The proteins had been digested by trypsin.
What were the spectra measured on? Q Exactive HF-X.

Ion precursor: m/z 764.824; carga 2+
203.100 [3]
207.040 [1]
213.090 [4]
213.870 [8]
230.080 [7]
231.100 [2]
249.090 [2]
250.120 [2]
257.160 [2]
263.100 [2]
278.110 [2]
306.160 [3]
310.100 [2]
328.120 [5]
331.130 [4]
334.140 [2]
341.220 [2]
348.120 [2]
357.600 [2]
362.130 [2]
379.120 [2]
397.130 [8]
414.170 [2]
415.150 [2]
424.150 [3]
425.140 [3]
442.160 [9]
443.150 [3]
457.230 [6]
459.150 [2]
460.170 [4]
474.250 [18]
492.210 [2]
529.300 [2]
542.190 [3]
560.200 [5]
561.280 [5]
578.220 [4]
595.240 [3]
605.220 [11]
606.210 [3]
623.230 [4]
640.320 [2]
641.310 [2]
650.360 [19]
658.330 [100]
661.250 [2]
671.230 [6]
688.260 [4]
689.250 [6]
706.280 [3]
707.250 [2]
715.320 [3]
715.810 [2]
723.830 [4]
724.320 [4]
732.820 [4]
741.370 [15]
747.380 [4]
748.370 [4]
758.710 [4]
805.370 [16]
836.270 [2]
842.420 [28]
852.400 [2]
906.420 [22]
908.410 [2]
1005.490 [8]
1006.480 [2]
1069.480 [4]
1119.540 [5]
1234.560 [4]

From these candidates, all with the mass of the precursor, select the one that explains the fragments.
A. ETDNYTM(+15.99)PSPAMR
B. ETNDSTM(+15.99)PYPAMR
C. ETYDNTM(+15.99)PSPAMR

Result: A, ETDNYTM(+15.99)PSPAMR.

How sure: 99%
Ions assigned:
m/z 203.100: a2
m/z 213.090: b2-18
m/z 231.100: b2
m/z 249.090: TM(+15.99) internal
m/z 306.160: y2
m/z 328.120: b3-18
m/z 442.160: b4-18
m/z 457.230: y4-17
m/z 460.170: b4
m/z 474.250: y4
m/z 561.280: y5
m/z 595.240: a5
m/z 605.220: b5-18
m/z 606.210: b5-17
m/z 623.230: b5
m/z 640.320: y6-18
m/z 641.310: y6-17
m/z 658.330: y6
m/z 707.250: b6-17
m/z 741.370: y7-64
m/z 805.370: y7
m/z 842.420: y8-64
m/z 906.420: y8
m/z 1005.490: y9-64
m/z 1069.480: y9
m/z 1234.560: y11-64